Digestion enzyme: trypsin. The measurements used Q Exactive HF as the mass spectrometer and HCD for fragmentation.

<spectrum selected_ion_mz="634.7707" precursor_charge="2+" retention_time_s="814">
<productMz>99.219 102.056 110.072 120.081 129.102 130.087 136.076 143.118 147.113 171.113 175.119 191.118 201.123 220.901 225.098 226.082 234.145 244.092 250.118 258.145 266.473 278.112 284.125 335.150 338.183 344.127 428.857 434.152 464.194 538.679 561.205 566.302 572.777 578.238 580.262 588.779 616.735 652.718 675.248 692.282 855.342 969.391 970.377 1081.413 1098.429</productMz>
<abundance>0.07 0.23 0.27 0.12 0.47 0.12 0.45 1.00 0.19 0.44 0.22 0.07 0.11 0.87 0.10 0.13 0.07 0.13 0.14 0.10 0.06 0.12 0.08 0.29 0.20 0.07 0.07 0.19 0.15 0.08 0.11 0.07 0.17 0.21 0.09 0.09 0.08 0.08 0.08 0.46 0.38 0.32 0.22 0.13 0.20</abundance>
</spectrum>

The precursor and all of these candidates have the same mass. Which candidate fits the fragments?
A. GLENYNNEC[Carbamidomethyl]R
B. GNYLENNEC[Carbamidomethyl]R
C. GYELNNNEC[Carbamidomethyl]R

Answer: A, GLENYNNEC[Carbamidomethyl]R.

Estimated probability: 99%
Fragment matches: immonium E = 102.06; immonium Y = 136.08; a2 = 143.12; b2 = 171.11; y1 = 175.12; internal-EN-H2O = 226.08; internal-EN = 244.09; internal-NY-CO = 250.12; internal-NY = 278.11; y2 = 335.15; y3 = 464.19; y4-NH3 = 561.21; y4 = 578.24; y5-NH3 = 675.25; y5 = 692.28; y6 = 855.34; y7 = 969.39; y8-NH3 = 1081.41; y8 = 1098.43